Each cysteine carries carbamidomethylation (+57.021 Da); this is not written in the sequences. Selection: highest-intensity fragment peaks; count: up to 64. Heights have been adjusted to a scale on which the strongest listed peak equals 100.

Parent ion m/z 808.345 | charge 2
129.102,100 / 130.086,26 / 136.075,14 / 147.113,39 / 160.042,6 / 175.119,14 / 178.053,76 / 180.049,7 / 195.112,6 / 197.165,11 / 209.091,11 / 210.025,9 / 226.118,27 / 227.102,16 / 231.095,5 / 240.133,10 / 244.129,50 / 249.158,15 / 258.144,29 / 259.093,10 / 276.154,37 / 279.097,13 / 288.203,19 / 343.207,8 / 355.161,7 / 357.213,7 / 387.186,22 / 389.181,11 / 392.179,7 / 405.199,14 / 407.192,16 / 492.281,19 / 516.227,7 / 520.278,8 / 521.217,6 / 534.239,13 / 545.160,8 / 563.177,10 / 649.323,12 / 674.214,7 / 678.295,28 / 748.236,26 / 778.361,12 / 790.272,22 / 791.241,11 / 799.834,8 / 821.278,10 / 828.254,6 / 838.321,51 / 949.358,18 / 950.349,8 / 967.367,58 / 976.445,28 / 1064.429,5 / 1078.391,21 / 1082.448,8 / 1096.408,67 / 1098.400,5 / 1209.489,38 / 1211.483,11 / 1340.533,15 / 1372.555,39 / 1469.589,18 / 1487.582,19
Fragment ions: 129.102 -> y1-H2O, 130.086 -> y1-NH3, 136.075 -> imm(Y), 147.113 -> y1, 226.118 -> b2-H2O, 227.102 -> b2-NH3, 244.129 -> b2, 258.144 -> y2-H2O, 259.093 -> int. EE, 276.154 -> y2, 279.097 -> int. DY, 387.186 -> y3-H2O, 389.181 -> b3-H2O, 392.179 -> int. DYL, 405.199 -> y3, 407.192 -> b3, 492.281 -> a4, 516.227 -> y4-H2O, 520.278 -> b4, 534.239 -> y4, 649.323 -> b5, 678.295 -> y6, 778.361 -> b6, 799.834 -> prec-NH3^2+, 838.321 -> y7, 949.358 -> y8-H2O, 950.349 -> y8-NH3, 967.367 -> y8, 1064.429 -> b9-H2O, 1078.391 -> y9-H2O, 1082.448 -> b9, 1096.408 -> y9, 1209.489 -> y10, 1211.483 -> b10, 1340.533 -> b11, 1372.555 -> y11, 1469.589 -> b12, 1487.582 -> y12
Match: KDYLEECGSEEEK
Match probability: 99%
Intensity explained: 72% | Bonds covered: 11 of 12 | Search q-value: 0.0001 | Observed mass: 1614.675 Da | Order not fixed by the main ion series: G8-S9

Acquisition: Material from Rattus norvegicus was analysed. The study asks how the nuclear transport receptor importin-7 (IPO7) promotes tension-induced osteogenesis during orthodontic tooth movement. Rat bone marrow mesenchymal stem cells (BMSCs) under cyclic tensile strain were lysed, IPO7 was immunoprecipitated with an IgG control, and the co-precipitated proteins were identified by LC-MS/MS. Experimental condition: material: bone marrow mesenchymal stem cells (lysate); pull-down: IgG control; extract: immunoprecipitate. The peptides result from digestion with trypsin. The mass spectrometer used for acquisition was Q Exactive. Processing: isotope clusters collapsed and converted to charge 1; other peaks left as measured.